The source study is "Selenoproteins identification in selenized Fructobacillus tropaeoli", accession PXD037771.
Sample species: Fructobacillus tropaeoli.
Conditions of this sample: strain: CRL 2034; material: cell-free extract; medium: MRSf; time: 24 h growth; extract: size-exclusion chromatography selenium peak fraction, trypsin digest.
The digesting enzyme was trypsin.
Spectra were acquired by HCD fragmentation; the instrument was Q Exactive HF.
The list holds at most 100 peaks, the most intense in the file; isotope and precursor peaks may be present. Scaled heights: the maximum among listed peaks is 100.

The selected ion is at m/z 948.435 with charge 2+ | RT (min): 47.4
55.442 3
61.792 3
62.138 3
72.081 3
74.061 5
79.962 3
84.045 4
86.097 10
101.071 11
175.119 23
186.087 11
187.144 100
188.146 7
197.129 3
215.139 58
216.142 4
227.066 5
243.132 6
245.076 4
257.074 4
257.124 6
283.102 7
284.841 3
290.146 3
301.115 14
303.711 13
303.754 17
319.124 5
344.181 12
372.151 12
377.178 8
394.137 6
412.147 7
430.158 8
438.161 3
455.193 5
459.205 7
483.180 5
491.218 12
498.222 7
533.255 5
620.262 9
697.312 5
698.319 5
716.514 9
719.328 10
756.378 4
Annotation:
175.119 → y1
290.146 → y2
377.178 → y3
491.218 → y4
620.262 → y5
719.328 → y6
215.139 → b2
344.181 → b3
459.205 → b4
197.129 → b2-H2O
498.222 → b5-H2O
697.312 → b7-H2O
74.061 → a1
187.144 → a2
186.087 → internal GQ
227.066 → internal ED-H2O
243.132 → internal LE
245.076 → internal ED
257.124 → internal GQA
301.115 → internal DGQ
372.151 → internal DGQA
430.158 → internal EDGQ
72.081 → immonium V
84.045 → immonium E-H2O
86.097 → immonium L/I
101.071 → immonium Q
188.146 → a2 isotope
216.142 → b2 isotope
Match: TLEDGQAVTFDVENSDR [almost certain]
Mods: none; Formula: C78H122N22O33; Monoisotopic mass: 1894.8545 Da; Share of listed intensity explained: 77%; Taxon: Fructobacillus tropaeoli; Order not shown by the fragments: T1-L2, G5-D11